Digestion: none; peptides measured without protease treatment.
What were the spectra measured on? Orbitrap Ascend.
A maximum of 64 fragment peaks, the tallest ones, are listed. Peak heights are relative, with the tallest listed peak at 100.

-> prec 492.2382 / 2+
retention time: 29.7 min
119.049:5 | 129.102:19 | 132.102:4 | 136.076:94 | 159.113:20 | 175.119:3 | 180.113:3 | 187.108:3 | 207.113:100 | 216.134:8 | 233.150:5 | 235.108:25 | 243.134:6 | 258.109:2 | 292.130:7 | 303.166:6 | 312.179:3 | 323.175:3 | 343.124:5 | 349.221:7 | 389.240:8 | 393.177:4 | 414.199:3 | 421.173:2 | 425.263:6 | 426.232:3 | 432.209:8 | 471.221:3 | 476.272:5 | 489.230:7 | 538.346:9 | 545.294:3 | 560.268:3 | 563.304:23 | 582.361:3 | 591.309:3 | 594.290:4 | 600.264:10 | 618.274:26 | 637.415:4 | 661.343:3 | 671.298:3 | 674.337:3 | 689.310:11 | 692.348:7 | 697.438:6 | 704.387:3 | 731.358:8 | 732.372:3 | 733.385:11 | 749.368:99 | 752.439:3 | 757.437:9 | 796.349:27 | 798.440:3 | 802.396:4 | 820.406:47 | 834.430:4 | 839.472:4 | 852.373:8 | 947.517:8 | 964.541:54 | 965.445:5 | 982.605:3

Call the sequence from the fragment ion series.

Precursor neutral mass is 982.462 Da (m/z 492.2382, charge state 2+).

y series read C-terminus first; origin at water plus a proton (19.018):
y1 132.102: +113.084 = L/I
y3 389.240: +257.138 = a gap that may be E + K, or R + T (this step gives no order)
y4 476.272: +87.032 = S
y5 563.304: +87.032 = S
y6 692.348: +129.044 = E
y7 749.368: +57.020 = G
y8 820.406: +71.038 = A
Delta (MH+ - last y): 163.06 = Y

Stepping through the b ions from the N-terminus, beginning from a proton (1.007):
b2 235.108: +234.101 = a gap that may be A + Y, or F + S, or H + P (this step gives no order)
b3 292.130: +57.022 = G
b4 421.173: +129.043 = E
b(n) 852.373: +431.200 = a gap that this step does not resolve
Remaining mass between the last b ion and MH+ - H2O: 113.09 = L/I

Result: YAGESS<gap 257.138>L, incomplete where a mass is shown. L stands for leucine or isoleucine, which have the same mass.

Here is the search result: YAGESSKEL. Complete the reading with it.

257.138 Da is KE, whose residues add up to 257.138.
Its calculated mass is 982.461 Da, and the precursor gives 982.462.

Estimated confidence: high
Fragment ions:
y(1)+ 132.102
y(3)+ 389.240
y(4)+ 476.272
y(5)+ 563.304
y(6)+ 692.348
y(7)+ 749.368
y(8)+ 820.406
b(2)+ 235.108
b(3)+ 292.130
b(4)+ 421.173
b(8)+ 852.373
y(2)-H2O+ 243.134
y(5)-H2O+ 545.294
y(6)-H2O+ 674.337
y(7)-H2O+ 731.358
y(8)-H2O+ 802.396
a(2)+ 207.113
a(4)+ 393.177
int(SK) 216.134
int(AGE) 258.109
int(SSK) 303.166
int(ESSK) 432.209
Y immonium 136.076